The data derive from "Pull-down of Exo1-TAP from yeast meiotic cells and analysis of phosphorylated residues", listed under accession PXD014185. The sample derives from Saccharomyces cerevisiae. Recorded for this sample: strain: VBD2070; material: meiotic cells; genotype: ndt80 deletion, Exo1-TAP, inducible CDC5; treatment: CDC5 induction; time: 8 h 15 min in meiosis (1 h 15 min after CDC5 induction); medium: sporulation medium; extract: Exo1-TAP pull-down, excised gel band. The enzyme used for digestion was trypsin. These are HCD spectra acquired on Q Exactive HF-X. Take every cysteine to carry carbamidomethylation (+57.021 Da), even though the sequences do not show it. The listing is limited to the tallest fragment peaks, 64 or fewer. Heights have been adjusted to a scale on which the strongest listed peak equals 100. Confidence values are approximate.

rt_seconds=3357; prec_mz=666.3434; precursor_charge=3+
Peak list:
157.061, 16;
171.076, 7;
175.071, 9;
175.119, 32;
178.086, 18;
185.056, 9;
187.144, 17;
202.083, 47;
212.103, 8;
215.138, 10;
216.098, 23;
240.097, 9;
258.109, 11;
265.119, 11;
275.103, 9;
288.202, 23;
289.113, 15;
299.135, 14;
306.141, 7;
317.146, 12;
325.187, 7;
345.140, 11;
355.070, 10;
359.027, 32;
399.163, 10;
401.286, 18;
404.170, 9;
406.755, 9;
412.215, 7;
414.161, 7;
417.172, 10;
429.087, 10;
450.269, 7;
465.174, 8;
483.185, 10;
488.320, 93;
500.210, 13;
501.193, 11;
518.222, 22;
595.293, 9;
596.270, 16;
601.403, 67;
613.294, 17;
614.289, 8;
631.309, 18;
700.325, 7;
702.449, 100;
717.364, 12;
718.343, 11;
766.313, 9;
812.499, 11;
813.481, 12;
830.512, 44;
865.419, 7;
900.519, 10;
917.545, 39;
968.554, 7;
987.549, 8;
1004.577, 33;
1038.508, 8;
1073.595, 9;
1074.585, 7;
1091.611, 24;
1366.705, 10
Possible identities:
1. SNSQTISSTSSSQTLSILR, probability 0.99
Molecular formula: C80H141N25O34; Calculated mass: 1996.0073 Da; Explained intensity: 77%; Bonds covered: 16 of 18; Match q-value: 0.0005; Protein: Sporulation-specific protein 22 (SPO22, P40511); Residues: 589-607; Organism: Saccharomyces cerevisiae; Observed mass: 1996.008 Da
Assignments: [(157.061, "int. SS-H2O"), (175.071, "int. SS"), (175.119, "y1+"), (185.056, "b2-NH3+"), (187.144, "int. TI-CO"), (202.083, "b2+"), (215.138, "int. TI"), (216.098, "int. SQ"), (288.202, "y2+"), (289.113, "b3+"), (299.135, "int. SQT-H2O"), (317.146, "int. SQT"), (399.163, "b4-H2O+"), (401.286, "y3+"), (406.755, "y7-H2O++"), (417.172, "b4+"), (450.269, "y8-H2O++"), (488.320, "y4+"), (500.210, "b5-H2O+"), (501.193, "b5-NH3+"), (518.222, "b5+"), (601.403, "y5+"), (613.294, "b6-H2O+"), (614.289, "b6-NH3+"), (631.309, "b6+"), (700.325, "b7-H2O+"), (702.449, "y6+"), (718.343, "b7+"), (812.499, "y7-H2O+"), (813.481, "y7-NH3+"), (830.512, "y7+"), (900.519, "y8-NH3+"), (917.545, "y8+"), (987.549, "y9-NH3+"), (1004.577, "y9+"), (1073.595, "y10-H2O+"), (1074.585, "y10-NH3+"), (1091.611, "y10+"), (1366.705, "y13+")]